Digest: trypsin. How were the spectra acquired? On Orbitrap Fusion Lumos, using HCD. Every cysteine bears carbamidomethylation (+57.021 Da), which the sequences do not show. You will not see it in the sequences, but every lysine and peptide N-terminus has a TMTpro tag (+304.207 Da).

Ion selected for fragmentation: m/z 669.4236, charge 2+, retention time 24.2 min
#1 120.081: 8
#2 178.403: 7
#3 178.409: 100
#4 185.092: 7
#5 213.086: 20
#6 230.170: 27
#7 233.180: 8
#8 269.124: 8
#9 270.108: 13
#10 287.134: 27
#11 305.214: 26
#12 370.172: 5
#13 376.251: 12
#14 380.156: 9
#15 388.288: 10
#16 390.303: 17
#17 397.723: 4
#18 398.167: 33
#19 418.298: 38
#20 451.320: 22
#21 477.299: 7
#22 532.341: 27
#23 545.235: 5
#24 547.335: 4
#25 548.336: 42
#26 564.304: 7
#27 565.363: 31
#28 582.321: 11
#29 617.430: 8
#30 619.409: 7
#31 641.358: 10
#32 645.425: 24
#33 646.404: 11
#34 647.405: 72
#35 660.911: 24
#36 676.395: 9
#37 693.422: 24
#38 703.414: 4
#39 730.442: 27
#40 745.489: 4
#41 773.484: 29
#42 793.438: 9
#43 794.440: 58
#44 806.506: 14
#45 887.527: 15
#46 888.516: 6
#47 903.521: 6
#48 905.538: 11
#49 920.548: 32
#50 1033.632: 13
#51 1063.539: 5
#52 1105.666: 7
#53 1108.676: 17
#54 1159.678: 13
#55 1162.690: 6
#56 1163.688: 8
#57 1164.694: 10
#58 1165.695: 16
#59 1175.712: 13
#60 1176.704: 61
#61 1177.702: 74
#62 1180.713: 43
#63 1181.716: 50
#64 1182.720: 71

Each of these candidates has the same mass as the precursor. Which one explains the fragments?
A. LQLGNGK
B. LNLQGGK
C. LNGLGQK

B

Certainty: 98%
Ion assignments:
  305.21 cleaved tag
  390.30 a1
  418.30 b1
  451.32 y1
  532.34 b2
  548.34 y3-NH3
  565.36 y3
  617.43 a3
  645.43 b3
  660.91 parent-NH3 2+
  676.40 y4-NH3
  693.42 y4
  745.49 a4
  773.48 b4
  806.51 y5
  887.53 b6
  903.52 y6-NH3
  920.55 y6